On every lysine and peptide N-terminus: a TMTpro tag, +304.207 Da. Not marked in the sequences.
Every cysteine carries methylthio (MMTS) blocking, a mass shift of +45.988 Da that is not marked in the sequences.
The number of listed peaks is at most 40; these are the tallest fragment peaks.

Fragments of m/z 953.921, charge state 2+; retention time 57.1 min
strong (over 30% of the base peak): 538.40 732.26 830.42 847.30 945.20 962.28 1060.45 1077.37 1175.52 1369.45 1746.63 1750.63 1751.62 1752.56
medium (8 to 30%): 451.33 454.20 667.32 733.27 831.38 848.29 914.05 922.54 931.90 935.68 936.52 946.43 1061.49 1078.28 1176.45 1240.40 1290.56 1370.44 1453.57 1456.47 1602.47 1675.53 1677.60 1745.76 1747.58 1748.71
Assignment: CYDDDDYESK - 99%
Mods: only the fixed ones
Share of listed intensity explained: 67%
Cleavages seen: 9 of 9
From protein: Histone-lysine N-methyltransferase 2A (KMT2A, Q03164)
Species: Homo sapiens
Precursor neutral mass: 1905.827 Da
Order not shown by the fragments: none
Annotation: [(451.33, "y1"), (538.40, "y2"), (667.32, "y3"), (830.42, "y4"), (1060.45, "y6"), (1175.52, "y7"), (1290.56, "y8"), (1453.57, "y9"), (454.20, "b1"), (732.26, "b3"), (847.30, "b4"), (962.28, "b5"), (1077.37, "b6"), (1240.40, "b7"), (1369.45, "b8"), (1456.47, "b9"), (945.20, "precursor-H2O^2"), (733.27, "b3 13C"), (831.38, "y4 13C"), (848.29, "b4 13C"), (1061.49, "y6 13C"), (1078.28, "b6 13C"), (1176.45, "y7 13C"), (1370.44, "b8 13C")]

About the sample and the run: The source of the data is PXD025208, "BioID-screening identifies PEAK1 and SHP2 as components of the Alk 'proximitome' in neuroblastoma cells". Species: Homo sapiens. Conditions of this sample: strain: neuroblastoma cell line expressing inducible ALK-BirA*; material: cells; extract: streptavidin pull-down of biotinylated proteins. Proteins were cut into peptides with trypsin. Instrument = Orbitrap Fusion Lumos; fragmentation = CID. MS2 resolution: low (0.5 m/z tolerance).